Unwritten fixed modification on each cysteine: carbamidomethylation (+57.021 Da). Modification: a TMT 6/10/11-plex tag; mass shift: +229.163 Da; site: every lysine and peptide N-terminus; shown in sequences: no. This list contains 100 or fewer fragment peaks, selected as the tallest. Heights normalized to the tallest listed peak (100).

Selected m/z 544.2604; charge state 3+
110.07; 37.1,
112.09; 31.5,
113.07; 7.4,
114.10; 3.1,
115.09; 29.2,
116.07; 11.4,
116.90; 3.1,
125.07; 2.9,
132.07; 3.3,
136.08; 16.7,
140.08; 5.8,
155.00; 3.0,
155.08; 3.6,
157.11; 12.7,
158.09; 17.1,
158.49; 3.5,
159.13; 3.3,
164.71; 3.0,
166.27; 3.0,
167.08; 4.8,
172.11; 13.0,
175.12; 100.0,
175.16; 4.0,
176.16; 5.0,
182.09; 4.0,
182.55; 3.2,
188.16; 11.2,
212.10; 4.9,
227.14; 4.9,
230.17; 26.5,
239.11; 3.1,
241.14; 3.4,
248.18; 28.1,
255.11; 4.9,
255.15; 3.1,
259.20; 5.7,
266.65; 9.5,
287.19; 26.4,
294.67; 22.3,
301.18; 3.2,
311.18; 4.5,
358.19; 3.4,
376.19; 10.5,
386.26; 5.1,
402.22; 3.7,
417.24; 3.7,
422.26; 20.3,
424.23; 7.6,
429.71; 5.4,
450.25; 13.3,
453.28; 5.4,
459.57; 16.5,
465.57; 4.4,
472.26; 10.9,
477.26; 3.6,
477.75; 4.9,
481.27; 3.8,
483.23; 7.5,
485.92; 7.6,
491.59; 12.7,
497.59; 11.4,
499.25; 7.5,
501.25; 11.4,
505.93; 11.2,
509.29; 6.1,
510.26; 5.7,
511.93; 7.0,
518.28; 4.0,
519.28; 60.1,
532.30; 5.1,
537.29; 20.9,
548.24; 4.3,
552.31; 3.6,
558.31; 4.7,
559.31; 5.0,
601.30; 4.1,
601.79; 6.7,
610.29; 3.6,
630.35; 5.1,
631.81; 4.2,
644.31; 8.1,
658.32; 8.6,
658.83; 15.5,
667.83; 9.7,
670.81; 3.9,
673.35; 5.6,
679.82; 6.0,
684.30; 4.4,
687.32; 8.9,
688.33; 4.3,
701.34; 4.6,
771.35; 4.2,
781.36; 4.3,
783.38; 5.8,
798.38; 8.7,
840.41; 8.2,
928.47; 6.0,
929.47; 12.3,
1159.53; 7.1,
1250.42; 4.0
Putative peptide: GYS[+79.9663]PGRGDSNRR
Confidence: almost certain
Monoisotopic mass: 1629.7576 Da; Explained intensity: 41%; Protein's organism: Homo sapiens; Precursor neutral mass: 1629.759 Da; Order not fixed by the main ion series: S3-D8, S9-R11
Assignments: {"175.12": "y1", "519.28": "b3-H3PO4", "112.09": "imm(R-NH3)", "230.17": "intact tag", "287.19": "b1", "422.26": "a2", "158.09": "y1-NH3", "136.08": "imm(Y)", "450.25": "b2", "157.11": "y1-H2O", "501.25": "b8-H3PO4^2+", "266.65": "y4^2+", "687.32": "y6-NH3", "499.25": "y9-NH3^2+", "483.23": "internal PGRGD", "601.79": "b10-H3PO4^2+", "259.20": "a1", "673.35": "b5-H3PO4", "532.30": "y4", "311.18": "internal PGR"}

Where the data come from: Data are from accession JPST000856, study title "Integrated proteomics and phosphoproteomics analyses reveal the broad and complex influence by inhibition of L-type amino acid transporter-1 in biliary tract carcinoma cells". Derived from Homo sapiens. The sample: strain: KKU-213; material: biliary tract cancer cells; extract: IMAC phosphopeptide enrichment. Proteins were digested with trypsin. The measurements were made on Q Exactive.